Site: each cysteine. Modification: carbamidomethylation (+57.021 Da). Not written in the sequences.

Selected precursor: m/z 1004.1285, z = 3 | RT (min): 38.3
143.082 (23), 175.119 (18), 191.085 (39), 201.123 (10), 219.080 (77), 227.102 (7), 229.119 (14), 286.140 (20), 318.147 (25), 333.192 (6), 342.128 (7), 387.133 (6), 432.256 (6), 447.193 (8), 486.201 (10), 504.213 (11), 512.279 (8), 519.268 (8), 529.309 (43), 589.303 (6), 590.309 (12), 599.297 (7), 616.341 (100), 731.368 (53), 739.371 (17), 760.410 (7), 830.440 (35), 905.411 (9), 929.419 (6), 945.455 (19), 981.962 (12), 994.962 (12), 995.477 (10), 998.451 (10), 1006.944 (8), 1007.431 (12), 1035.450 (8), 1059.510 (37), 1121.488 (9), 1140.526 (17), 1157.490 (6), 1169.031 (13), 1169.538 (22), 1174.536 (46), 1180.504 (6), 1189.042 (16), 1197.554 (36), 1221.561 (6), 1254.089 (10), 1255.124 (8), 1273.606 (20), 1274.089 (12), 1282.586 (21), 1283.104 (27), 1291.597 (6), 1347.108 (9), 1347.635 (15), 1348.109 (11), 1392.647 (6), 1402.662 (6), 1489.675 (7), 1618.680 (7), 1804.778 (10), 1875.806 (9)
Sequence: SMVEGLGGPLGHAGEESEVDNDVDSPGSLR
Assignment confidence: 0.99
Also possible: none in contention
PTMs: none; Error: +0.5 ppm; Backbone bonds with an ion: 23 of 29; Residues whose order the peaks leave open: S1-M2, G8-L10, G14-E15, G27-L29
Fragment assignments: 175.119 [y1], 191.085 [a2], 201.123 [SL internal], 219.080 [b2], 229.119 [VE internal], 286.140 [VEG internal], 318.147 [b3], 432.256 [y4], 447.193 [b4], 486.201 [b5-H2O], 504.213 [b5], 512.279 [y5-NH3], 529.309 [y5], 599.297 [b6-H2O], 616.341 [y6], 731.368 [y7], 830.440 [y8], 929.419 [y18-H2O++], 945.455 [y9], 998.451 [precursor-NH3+++], 1006.944 [y19++], 1035.450 [y20++], 1059.510 [y10], 1140.526 [b23++], 1157.490 [y11-NH3], 1169.031 [y23++], 1169.538 [y23++ 13C], 1174.536 [y11], 1189.042 [y24-NH3++], 1197.554 [y24++], 1254.089 [y25++], 1273.606 [y12], 1274.089 [y26-NH3++], 1282.586 [y26++], 1347.108 [y27++], 1392.647 [b15], 1402.662 [y13], 1489.675 [y14], 1804.778 [y17], 1875.806 [y18]

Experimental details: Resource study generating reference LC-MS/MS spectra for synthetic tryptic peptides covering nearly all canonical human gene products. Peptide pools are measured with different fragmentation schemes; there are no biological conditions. The sample: run type: standard. How were the ions fragmented? By HCD. Sample: chemically synthesised peptides.